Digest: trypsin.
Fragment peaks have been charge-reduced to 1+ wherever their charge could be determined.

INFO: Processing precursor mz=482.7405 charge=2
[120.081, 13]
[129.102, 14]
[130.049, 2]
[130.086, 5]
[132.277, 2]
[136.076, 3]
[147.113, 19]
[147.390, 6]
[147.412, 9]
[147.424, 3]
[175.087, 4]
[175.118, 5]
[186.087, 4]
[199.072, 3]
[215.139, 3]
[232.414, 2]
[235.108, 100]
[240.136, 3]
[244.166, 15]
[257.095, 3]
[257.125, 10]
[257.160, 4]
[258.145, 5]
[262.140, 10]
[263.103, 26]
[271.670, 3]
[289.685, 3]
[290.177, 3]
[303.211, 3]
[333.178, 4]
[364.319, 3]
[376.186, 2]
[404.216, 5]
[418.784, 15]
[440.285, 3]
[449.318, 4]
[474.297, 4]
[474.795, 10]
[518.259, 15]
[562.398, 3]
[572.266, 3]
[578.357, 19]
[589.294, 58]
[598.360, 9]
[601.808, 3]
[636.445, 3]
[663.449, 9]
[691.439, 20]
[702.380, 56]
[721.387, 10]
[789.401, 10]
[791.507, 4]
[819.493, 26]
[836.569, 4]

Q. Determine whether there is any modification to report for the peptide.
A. No reportable modification.

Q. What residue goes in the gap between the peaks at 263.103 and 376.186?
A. For a gap of 113.083, the match is leucine or isoleucine (L/I), with residue mass 113.084.

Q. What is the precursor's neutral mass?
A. It comes to 963.466 Da, via (m/z − 1.00728) × 2.

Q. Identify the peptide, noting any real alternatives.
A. DFLANAADK (99%)

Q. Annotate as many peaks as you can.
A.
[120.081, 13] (imm. F)
[129.102, 14] (y1-H2O)
[130.049, 2] (n/a)
[130.086, 5] (y1-NH3)
[132.277, 2] (n/a)
[136.076, 3] (n/a)
[147.113, 19] (y1)
[147.390, 6] (n/a)
[147.412, 9] (n/a)
[147.424, 3] (n/a)
[175.087, 4] (n/a)
[175.118, 5] (n/a)
[186.087, 4] (int AN)
[199.072, 3] (n/a)
[215.139, 3] (n/a)
[232.414, 2] (n/a)
[235.108, 100] (a2)
[240.136, 3] (n/a)
[244.166, 15] (n/a)
[257.095, 3] (n/a)
[257.125, 10] (int ANA)
[257.160, 4] (n/a)
[258.145, 5] (n/a)
[262.140, 10] (y2)
[263.103, 26] (b2)
[271.670, 3] (n/a)
[289.685, 3] (n/a)
[290.177, 3] (n/a)
[303.211, 3] (n/a)
[333.178, 4] (y3)
[364.319, 3] (n/a)
[376.186, 2] (b3)
[404.216, 5] (y4)
[418.784, 15] (n/a)
[440.285, 3] (n/a)
[449.318, 4] (n/a)
[474.297, 4] (n/a)
[474.795, 10] (n/a)
[518.259, 15] (y5)
[562.398, 3] (n/a)
[572.266, 3] (y6-NH3)
[578.357, 19] (n/a)
[589.294, 58] (y6)
[598.360, 9] (n/a)
[601.808, 3] (n/a)
[636.445, 3] (n/a)
[663.449, 9] (n/a)
[691.439, 20] (n/a)
[702.380, 56] (y7)
[721.387, 10] (n/a)
[789.401, 10] (n/a)
[791.507, 4] (n/a)
[819.493, 26] (n/a)
[836.569, 4] (n/a)